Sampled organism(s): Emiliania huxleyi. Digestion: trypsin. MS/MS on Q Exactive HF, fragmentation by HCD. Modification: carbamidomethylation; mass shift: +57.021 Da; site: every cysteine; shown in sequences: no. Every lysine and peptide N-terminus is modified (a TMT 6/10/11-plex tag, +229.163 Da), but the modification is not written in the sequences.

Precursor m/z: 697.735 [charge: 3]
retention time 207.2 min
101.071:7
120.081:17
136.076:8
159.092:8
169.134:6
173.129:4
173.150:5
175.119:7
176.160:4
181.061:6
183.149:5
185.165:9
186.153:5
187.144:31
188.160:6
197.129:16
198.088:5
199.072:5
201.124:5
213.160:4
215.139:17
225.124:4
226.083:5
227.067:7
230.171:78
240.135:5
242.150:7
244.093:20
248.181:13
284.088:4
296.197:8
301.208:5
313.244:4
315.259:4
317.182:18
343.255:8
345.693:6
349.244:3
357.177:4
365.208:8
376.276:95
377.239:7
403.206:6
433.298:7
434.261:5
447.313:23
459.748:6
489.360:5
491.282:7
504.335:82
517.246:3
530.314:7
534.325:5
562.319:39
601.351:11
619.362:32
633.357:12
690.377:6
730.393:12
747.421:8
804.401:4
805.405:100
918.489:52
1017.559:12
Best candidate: FGGAAGDLVLTLQDGAK (confidence 99%)
Elemental formula: C88[13C]8H157N21[15N]2O28
Calculated mass: 2090.1777 Da
Intensity explained: 78%
Interpreted peaks:
101.071  Q immonium
120.081  F immonium
185.165  internal LV-CO
187.144  internal LT-CO
197.129  internal LT-H2O
213.160  internal LV
215.139  internal LT
230.171  cleaved tag
242.150  internal LQ
244.093  internal QD
349.244  a1
357.177  internal LQD
365.208  y5-H2O 2+
376.276  y1
377.239  b1
434.261  b2
447.313  y2
491.282  b3
504.335  y3
534.325  a4
562.319  b4
601.351  y4-H2O
619.362  y4
633.357  b5
690.377  b6
730.393  y5-NH3
747.421  y5
805.405  b7
918.489  b8
1017.559  b9